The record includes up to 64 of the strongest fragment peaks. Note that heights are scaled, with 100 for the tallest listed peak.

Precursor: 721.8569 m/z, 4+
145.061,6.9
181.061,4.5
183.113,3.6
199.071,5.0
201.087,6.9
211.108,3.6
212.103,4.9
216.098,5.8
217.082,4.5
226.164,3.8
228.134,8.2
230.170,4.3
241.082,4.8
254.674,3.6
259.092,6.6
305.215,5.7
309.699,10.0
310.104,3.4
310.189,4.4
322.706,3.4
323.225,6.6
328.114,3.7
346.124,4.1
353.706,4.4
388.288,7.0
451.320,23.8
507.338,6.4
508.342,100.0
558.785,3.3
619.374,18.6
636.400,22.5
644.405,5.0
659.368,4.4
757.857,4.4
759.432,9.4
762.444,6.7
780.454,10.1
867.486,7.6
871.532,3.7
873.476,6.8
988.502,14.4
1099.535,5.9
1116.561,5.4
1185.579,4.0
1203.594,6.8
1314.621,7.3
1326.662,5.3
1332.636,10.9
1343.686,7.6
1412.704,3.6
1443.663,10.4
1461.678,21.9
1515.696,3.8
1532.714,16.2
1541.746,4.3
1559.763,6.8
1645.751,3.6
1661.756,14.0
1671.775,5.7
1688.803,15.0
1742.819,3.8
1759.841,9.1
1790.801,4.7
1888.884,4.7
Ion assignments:
451.320,y1
226.164,y1++
508.342,y2
254.674,y2++
636.400,y3
780.454,y5
867.486,y6
228.134,b2
871.532,b5
1343.686,b10
1559.763,b12
1688.803,b13
1759.841,b14
1888.884,b15
619.374,y3-NH3
310.189,y3-NH3++
353.706,y4-NH3++
762.444,y5-H2O
211.108,b2-NH3
1326.662,b10-NH3
1412.704,b11-H2O
1671.775,b13-NH3
1742.819,b14-NH3
145.061,SG internal
199.071,SE-H2O internal
201.087,EA internal
212.103,NP internal
216.098,SQ internal
217.082,SE internal
241.082,EE-H2O internal
259.092,EE internal
328.114,SEE-H2O internal
346.124,SEE internal
644.405,PNK[TMTpro] internal
759.432,PNK[TMTpro]D internal
873.476,PNK[TMTpro]DN internal
988.502,PNK[TMTpro]DND internal
305.215,intact tag
Rank 1: LNPNK[TMTpro]DNDGASEEAEESGSQGK[TMTpro]
P(correct): 99%
Bonds covered: 12 of 21 | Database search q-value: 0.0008 | Source protein: protein-serine/threonine phosphatase (Ppm1b, A0A0G2K7Q5) | Neutral mass: 2883.398 Da | Order taken from the database: L1-N2, P3-K5, D6-A10, S11-E12, G18-S19

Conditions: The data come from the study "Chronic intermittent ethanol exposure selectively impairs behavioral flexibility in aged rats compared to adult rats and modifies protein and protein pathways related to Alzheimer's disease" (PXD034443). The origin of the sample is Rattus norvegicus. Experimental condition: material: hippocampus; time: young adult (8 weeks old at start); tmt mix: ethanol gavage and water gavage rats; fraction: 9. Protease used: trypsin. Run on Q Exactive HF.